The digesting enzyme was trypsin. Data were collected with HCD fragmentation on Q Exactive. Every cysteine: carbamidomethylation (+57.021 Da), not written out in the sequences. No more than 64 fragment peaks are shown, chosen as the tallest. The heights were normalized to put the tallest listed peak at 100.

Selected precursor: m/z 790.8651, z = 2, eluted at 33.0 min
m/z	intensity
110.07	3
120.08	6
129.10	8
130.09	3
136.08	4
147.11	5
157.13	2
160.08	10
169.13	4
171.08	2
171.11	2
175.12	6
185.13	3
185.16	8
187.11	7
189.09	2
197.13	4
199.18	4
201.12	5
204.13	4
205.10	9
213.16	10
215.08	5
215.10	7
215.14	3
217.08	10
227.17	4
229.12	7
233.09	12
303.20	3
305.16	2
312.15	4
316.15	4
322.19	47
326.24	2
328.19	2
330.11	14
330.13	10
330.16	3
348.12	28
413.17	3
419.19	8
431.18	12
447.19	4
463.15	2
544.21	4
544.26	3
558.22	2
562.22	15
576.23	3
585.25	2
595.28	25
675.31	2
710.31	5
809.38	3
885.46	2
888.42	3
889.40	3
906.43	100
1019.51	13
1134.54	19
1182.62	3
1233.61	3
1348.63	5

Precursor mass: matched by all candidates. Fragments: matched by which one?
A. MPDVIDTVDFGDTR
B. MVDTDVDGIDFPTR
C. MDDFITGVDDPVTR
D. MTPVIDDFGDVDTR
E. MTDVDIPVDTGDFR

MTDVDIPVDTGDFR, labeled E.

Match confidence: 0.99
Identified fragments: 175.12: y1 | 322.19: y2 | 595.28: y5 | 710.31: y6 | 809.38: y7 | 906.43: y8 | 1019.51: y9 | 1134.54: y10 | 1233.61: y11 | 1348.63: y12 | 233.09: b2 | 348.12: b3 | 447.19: b4 | 562.22: b5 | 675.31: b6 | 305.16: y2-17 | 888.42: y8-18 | 889.40: y8-17 | 215.08: b2-18 | 330.11: b3-18 | 544.21: b5-18 | 205.10: a2 | 419.19: a4 | 169.13: int PV-28 | 187.11: int DV-28 | 189.09: int TD-28 | 197.13: int PV | 201.12: int DI-28 | 215.10: int DV | 217.08: int TD | 229.12: int DI | 312.15: int PVD | 316.15: int TDV | 328.19: int VDI | 330.13: int DVD | 431.18: int TDVD | 585.25: int PVDTGD | 120.08: immonium F